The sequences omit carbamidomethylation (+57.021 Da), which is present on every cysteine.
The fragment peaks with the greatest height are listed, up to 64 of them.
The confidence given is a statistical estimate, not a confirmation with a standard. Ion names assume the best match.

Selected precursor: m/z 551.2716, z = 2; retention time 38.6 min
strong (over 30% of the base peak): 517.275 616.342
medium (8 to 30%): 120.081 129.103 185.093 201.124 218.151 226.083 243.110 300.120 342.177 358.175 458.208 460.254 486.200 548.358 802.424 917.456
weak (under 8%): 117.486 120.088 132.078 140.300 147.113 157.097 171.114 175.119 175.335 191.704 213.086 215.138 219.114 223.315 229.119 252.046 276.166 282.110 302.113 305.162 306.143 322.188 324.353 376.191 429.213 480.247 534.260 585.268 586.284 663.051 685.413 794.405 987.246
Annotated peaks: 157.10 [a_2] | 175.12 [y_1] | 185.09 [b_2] | 213.09 [internal PD] | 276.17 [y_2] | 282.11 [b_3-H2O] | 300.12 [b_3] | 302.11 [internal DW] | 458.21 [a_4] | 460.25 [y_4] | 486.20 [b_4] | 517.28 [y_5] | 585.27 [b_5] | 616.34 [y_6] | 802.42 [y_7] | 917.46 [y_8]
Top candidate: SPDWVGPSTR
Match confidence: 99%
Lower-ranked matches: none in contention
Chemical formula: C48H72N14O16; Bond coverage: 7 of 9; Species: Homo sapiens; Stretches of unproven order: S1-P2, P7-S8

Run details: The sample was prepared from Homo sapiens. Fragmentation used: HCD.